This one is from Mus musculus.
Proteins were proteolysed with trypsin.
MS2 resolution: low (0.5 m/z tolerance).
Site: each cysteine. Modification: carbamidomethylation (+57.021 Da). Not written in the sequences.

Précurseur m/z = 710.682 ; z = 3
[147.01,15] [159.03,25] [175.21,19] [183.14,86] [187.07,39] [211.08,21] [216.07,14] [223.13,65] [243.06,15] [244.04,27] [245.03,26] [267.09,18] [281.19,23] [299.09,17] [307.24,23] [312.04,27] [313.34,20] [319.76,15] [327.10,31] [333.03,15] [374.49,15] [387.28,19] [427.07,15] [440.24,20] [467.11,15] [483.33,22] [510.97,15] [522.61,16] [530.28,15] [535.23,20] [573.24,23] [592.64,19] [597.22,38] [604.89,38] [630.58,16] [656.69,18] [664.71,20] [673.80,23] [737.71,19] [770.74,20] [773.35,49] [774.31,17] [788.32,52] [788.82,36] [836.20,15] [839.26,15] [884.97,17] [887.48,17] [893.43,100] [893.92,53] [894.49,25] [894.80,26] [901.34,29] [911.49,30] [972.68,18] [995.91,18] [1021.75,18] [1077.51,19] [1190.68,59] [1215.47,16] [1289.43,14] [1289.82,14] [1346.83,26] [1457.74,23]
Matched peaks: 147.01: y1, 773.35: y7, 387.28: y7++, 887.48: y8, 1190.68: y11, 1289.82: y12, 1346.83: y13, 673.80: y13++, 737.71: y14++, 788.32: y15++, 893.43: y17++, 972.68: y19++, 187.07: b2, 244.04: b3, 243.06: y2-H2O, 327.10: b4-H2O, 159.03: a2, 216.07: a3, 774.31: y7 isotope
ID: AN(+0.98)GTPITQGVDTSNPTKEGNK (almost certain)
Modifications: deamidation on N2
Formula: C87H144N26O36
Theoretical neutral mass: 2129.0237 Da
Intensity explained: 35%
Bond coverage: 11 of 20
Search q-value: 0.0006
Protein match: Ig lambda-2 chain C region (Iglc2, P01844)
Location: 43-63
Taxon: Mus musculus
Observed mass: 2129.024 Da
Order not fixed by the main ion series: A1-N2, P5-I6, D11-S13, P15-N20